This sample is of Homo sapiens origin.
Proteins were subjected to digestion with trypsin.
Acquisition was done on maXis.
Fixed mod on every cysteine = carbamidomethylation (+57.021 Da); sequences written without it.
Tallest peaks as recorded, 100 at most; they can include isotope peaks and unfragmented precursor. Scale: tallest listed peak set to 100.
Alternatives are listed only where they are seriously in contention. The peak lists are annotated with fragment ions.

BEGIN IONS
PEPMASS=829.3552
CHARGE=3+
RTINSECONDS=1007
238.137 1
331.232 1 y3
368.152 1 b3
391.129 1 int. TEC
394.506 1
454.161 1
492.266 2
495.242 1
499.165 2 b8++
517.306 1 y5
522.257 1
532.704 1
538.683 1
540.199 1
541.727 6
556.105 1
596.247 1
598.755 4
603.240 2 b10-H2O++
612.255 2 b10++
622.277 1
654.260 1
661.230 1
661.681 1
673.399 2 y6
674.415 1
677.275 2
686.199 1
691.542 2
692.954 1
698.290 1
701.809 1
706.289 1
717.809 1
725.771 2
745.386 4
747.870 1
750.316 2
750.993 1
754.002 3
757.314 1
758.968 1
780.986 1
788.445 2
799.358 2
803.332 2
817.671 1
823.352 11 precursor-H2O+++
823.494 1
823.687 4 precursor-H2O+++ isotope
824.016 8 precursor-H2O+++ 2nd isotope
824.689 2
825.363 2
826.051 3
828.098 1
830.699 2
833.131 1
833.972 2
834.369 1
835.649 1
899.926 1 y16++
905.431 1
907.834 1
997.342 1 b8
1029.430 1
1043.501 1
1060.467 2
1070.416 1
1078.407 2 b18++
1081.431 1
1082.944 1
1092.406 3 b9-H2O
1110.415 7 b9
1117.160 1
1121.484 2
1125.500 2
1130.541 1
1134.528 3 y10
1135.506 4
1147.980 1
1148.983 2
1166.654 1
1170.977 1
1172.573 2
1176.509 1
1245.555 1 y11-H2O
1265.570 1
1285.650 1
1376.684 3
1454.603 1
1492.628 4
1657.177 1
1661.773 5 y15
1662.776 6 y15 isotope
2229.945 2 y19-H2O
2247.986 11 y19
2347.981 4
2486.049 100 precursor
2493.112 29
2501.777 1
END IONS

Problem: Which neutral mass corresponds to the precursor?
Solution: Computed: 2485.044 Da. Method: (m/z − 1.00728) × 3.

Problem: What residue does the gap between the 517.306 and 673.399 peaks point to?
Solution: Between the peaks lies a gap of 156.093, matching arginine (R), for which the residue mass is 156.101.

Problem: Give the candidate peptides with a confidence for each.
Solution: HTECCHGDLLECADDRADLAK, probability 0.99

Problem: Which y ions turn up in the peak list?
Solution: y3, y5, y6, y10, y15, y16 and y19.

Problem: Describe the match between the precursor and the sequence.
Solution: The mass error is +0.7 ppm, as the calculated m/z is 829.3546.

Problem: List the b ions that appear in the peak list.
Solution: b3, b8, b9, b10 and b18.

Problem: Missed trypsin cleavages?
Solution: Missed cleavage count: 1; located after R16.